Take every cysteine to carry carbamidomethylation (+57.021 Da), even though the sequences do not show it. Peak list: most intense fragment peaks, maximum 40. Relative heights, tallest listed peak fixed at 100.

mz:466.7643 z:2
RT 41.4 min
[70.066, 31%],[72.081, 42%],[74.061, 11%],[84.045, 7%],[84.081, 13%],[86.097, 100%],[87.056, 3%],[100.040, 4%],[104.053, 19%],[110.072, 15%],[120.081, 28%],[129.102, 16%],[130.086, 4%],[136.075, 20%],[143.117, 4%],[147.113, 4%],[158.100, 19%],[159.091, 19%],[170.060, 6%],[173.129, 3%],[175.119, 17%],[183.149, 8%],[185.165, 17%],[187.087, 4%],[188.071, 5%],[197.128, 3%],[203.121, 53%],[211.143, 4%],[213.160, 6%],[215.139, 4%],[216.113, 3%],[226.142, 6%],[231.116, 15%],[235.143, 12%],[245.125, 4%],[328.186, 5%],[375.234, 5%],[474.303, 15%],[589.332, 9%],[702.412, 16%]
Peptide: MVLDVISR (0.99)
Modified residues: none
Formula: C40H73N11O12S
Calculated monoisotopic mass: 931.5161 Da
Precursor mass error: -2.2 ppm
Matched intensity: 56%
Protein's organism: Elysia crispata
Neutral mass: 931.514 Da
Peak identities: imm. V at 72.081, imm. L/I at 86.097, imm. M at 104.053, y1 at 175.119, int. VL-CO at 185.165, a2 at 203.121, int. VL at 213.160, b2 at 231.116, y2-NH3 at 245.125, int. VLD at 328.186, y3 at 375.234, y4 at 474.303, y5 at 589.332, y6 at 702.412

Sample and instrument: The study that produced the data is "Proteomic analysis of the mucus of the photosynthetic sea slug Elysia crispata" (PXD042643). The sample under study is from Elysia crispata. Sample conditions: material: mucus; time: adult. enzyme=trypsin. Mass spectrometer Q Exactive, fragmentation HCD.